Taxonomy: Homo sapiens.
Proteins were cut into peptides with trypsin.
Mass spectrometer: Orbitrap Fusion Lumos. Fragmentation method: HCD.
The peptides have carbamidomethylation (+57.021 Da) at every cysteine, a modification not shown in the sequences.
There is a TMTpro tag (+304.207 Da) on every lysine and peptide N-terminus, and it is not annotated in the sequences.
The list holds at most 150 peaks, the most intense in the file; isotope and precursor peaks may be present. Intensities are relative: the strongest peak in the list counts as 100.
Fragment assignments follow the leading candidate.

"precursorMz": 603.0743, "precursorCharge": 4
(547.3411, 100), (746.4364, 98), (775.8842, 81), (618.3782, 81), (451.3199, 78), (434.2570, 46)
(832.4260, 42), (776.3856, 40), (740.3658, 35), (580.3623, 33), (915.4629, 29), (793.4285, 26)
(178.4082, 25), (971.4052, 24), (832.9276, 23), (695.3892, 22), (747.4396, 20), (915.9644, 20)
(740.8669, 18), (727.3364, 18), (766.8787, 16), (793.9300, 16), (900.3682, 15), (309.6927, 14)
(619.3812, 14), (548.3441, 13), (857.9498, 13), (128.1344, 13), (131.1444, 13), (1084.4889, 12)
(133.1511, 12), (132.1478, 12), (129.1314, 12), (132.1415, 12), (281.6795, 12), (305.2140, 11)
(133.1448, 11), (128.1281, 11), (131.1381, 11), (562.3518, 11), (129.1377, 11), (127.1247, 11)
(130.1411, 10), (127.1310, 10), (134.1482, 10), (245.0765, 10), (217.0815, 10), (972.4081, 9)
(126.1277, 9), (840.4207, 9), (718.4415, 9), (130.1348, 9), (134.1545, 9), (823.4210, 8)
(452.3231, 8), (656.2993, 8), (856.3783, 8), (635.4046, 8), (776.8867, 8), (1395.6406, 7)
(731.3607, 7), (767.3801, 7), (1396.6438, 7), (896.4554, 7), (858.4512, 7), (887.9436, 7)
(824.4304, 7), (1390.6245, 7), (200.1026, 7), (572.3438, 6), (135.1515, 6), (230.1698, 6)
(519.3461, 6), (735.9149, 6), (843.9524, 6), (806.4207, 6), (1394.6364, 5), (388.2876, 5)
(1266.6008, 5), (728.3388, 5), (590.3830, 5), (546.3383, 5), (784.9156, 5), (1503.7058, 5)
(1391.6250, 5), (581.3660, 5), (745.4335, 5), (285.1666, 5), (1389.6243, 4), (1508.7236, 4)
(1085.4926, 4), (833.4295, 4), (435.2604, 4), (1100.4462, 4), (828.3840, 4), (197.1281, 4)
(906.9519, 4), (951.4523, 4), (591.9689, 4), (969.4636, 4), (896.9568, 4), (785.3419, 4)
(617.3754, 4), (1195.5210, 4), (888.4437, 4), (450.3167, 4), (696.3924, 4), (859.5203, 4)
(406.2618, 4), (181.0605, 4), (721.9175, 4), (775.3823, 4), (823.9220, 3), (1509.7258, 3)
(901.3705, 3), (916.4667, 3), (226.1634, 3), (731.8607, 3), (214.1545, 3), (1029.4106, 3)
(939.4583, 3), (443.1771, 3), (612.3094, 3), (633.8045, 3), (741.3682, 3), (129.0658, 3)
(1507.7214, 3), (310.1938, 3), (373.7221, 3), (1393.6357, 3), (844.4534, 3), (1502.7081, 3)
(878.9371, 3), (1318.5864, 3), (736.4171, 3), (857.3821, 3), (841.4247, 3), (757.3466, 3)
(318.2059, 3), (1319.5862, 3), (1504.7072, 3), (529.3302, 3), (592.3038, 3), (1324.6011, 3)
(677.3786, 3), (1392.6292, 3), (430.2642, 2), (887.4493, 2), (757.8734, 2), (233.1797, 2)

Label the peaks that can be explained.
- y1, 451.3199
- y1^2, 226.1634
- y2, 580.3623
- y3, 695.3892
- y5, 939.4583
- y8, 1266.6008
- y8^2, 633.8045
- y10^2, 740.3658
- y11^2, 775.8842
- y12^2, 832.4260
- y13^2, 896.4554
- b1, 434.2570
- b2, 547.3411
- b3, 618.3782
- b4, 746.4364
- b5, 859.5203
- b8^2, 572.3438
- b11^2, 735.9149
- b12^2, 793.4285
- b13^2, 857.9498
- b14^2, 915.4629
- y2-H2O, 562.3518
- y2-H2O^2, 281.6795
- y3-H2O, 677.3786
- y4-H2O, 806.4207
- y10-H2O^2, 731.3607
- y11-H2O^2, 766.8787
- y12-H2O^2, 823.4210
- y13-H2O^2, 887.4493
- y13-NH3^2, 887.9436
- b2-H2O, 529.3302
- b12-NH3^2, 784.9156
- b14-NH3^2, 906.9519
- a1, 406.2618
- a2, 519.3461
- a3, 590.3830
- a4, 718.4415
- internal AG, 129.0658
- internal AQ, 200.1026
- internal ED-CO, 217.0815
- internal ED, 245.0765
- internal AGR, 285.1666
- internal PTED, 443.1771
- whole tag, 305.2140
- tag reporter, 126.1277
- tag reporter, 127.1247
- tag reporter, 127.1310
- tag reporter, 128.1281
- tag reporter, 128.1344
- tag reporter, 129.1314
- tag reporter, 129.1377
- tag reporter, 130.1348
- tag reporter, 130.1411
- tag reporter, 131.1381
- tag reporter, 131.1444
- tag reporter, 132.1415
- tag reporter, 132.1478
- tag reporter, 133.1448
- tag reporter, 133.1511
- tag reporter, 134.1482
- tag reporter, 134.1545
- tag reporter, 135.1515
- b1 iso1, 435.2604
- y1 iso1, 452.3231
- b2 iso1, 548.3441
- y2 iso1, 581.3660
- b3 iso1, 619.3812
- y3 iso1, 696.3924
- y10-H2O^2 iso1, 731.8607
- b11^2 iso1, 736.4171
- y10^2 iso1, 740.8669
- y10^2 iso2, 741.3682
- b4 iso1, 747.4396
- y11-H2O^2 iso1, 767.3801
- y11^2 iso1, 776.3856
- y11^2 iso2, 776.8867
- b12^2 iso1, 793.9300
- y12-H2O^2 iso1, 823.9220
- y12-H2O^2 iso2, 824.4304
- y12^2 iso1, 832.9276
- y12^2 iso2, 833.4295
- b13^2 iso1, 858.4512
- y13-NH3^2 iso1, 888.4437
- y13^2 iso1, 896.9568
- b14^2 iso1, 915.9644
- b14^2 iso2, 916.4667

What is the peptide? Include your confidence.
ELAQIAGRPTEDEDEK, very strong